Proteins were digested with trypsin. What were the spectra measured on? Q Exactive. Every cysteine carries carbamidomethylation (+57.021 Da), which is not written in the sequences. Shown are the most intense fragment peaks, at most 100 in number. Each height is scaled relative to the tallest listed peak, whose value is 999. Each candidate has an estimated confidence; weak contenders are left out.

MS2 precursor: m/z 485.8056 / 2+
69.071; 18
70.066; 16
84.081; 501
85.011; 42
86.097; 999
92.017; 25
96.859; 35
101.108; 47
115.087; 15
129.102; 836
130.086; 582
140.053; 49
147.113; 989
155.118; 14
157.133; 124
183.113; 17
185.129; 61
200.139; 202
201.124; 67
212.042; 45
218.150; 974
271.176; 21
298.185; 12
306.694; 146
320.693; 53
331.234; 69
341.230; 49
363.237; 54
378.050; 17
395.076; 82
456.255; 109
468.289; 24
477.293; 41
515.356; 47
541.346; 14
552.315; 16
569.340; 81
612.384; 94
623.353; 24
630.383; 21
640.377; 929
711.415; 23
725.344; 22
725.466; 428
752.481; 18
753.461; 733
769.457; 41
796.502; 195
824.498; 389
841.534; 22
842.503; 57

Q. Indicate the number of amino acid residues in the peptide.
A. Number of residues: 9.

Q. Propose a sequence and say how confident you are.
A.
1. ALRDLAIAK (prob. 0.99)

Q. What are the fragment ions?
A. y1 147.11, y2 218.15, y3 331.23, y5 515.36, y6 630.38, b2 185.13, b3 341.23, b4 456.26, b5 569.34, b6 640.38, b6++ 320.69, b7 753.46, b8 824.50, y1-H2O 129.10, y1-NH3 130.09, y2-H2O 200.14, y2-NH3 201.12, y7-NH3 769.46, b5-NH3 552.32, b6-NH3 623.35, a2 157.13, a5 541.35, a6 612.38, a7 725.47, a8 796.50, parent-NH3++ 477.29, immonium K-NH3 84.08, immonium L/I 86.10, immonium K 101.11